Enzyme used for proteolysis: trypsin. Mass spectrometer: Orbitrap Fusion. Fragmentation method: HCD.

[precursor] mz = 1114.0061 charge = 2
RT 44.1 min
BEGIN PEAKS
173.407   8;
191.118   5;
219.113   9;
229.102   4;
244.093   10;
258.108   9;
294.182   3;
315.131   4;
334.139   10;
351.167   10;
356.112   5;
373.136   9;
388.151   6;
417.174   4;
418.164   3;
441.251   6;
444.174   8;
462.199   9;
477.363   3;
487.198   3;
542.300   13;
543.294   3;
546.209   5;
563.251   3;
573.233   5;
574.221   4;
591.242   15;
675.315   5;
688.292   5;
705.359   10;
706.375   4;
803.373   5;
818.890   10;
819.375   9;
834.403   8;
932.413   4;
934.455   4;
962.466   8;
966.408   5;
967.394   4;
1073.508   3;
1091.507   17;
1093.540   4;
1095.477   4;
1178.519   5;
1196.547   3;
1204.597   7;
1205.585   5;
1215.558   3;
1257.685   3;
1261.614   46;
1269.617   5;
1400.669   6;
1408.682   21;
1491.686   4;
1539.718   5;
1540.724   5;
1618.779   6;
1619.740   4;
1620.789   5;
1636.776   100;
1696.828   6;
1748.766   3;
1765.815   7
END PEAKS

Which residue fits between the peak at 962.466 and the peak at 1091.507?
Between the peaks lies a gap of 129.041, matching glutamate (E), for which the residue mass is 129.043.

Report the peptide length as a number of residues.
A total of 18 residues.

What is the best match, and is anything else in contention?
FADQEPMFGIEQEYTFFK
How sure: 0.99
Runners-up: none

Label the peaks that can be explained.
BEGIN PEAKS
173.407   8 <?>;
191.118   5 <a2>;
219.113   9 <b2>;
229.102   4 <internal PM>;
244.093   10 <internal DQ>;
258.108   9 <internal QE>;
294.182   3 <y2>;
315.131   4 <internal ADQ>;
334.139   10 <b3>;
351.167   10 <?>;
356.112   5 <?>;
373.136   9 <internal DQE>;
388.151   6 <?>;
417.174   4 <?>;
418.164   3 <?>;
441.251   6 <y3>;
444.174   8 <internal ADQE>;
462.199   9 <b4>;
477.363   3 <?>;
487.198   3 <?>;
542.300   13 <y4>;
543.294   3 <?>;
546.209   5 <?>;
563.251   3 <a5>;
573.233   5 <b5-H2O>;
574.221   4 <b5-NH3>;
591.242   15 <b5>;
675.315   5 <internal PMFGIE>;
688.292   5 <b6>;
705.359   10 <y5>;
706.375   4 <?>;
803.373   5 <?>;
818.890   10 <y13^2+>;
819.375   9 <?>;
834.403   8 <y6>;
932.413   4 <?>;
934.455   4 <?>;
962.466   8 <y7>;
966.408   5 <b8>;
967.394   4 <?>;
1073.508   3 <y8-H2O>;
1091.507   17 <y8>;
1093.540   4 <?>;
1095.477   4 <?>;
1178.519   5 <?>;
1196.547   3 <?>;
1204.597   7 <y9>;
1205.585   5 <?>;
1215.558   3 <?>;
1257.685   3 <?>;
1261.614   46 <y10>;
1269.617   5 <?>;
1400.669   6 <?>;
1408.682   21 <y11>;
1491.686   4 <?>;
1539.718   5 <y12>;
1540.724   5 <y12 13C>;
1618.779   6 <y13-H2O>;
1619.740   4 <y13-NH3>;
1620.789   5 <?>;
1636.776   100 <y13>;
1696.828   6 <?>;
1748.766   3 <?>;
1765.815   7 <y14>
END PEAKS